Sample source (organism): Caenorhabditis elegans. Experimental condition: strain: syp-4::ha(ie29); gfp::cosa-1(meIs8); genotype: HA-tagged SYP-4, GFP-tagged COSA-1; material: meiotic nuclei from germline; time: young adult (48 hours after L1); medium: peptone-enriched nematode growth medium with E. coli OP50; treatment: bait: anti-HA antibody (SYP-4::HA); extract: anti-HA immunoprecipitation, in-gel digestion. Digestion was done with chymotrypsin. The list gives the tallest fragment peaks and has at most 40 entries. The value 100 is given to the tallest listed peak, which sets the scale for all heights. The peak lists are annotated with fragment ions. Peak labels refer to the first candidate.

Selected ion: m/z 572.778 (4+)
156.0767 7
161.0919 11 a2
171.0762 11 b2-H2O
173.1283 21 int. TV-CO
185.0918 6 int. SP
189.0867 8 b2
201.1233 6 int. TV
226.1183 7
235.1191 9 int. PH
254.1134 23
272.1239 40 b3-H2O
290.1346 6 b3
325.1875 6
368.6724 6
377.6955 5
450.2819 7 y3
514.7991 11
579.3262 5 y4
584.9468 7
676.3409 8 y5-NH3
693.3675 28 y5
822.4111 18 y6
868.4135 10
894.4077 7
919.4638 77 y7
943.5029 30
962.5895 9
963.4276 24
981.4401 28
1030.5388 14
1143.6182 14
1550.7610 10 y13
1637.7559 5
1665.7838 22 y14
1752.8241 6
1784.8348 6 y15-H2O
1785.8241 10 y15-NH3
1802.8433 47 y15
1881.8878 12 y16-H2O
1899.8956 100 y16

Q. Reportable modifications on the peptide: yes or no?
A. The answer is no.

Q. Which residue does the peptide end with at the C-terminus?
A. The residue is phenylalanine (F).

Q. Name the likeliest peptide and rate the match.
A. STTVPHDRTETGSPENERKF
Probability correct: 0.99

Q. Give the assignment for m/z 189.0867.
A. That peak, m/z 189.0867, is b2: the first 2 residues (ST), charge 1+.

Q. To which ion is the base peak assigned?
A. Peak m/z 1899.8956 -> y16: the last 16 residues (PHDRTETGSPENERKF), charge 1+.

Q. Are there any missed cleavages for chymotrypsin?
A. No, none.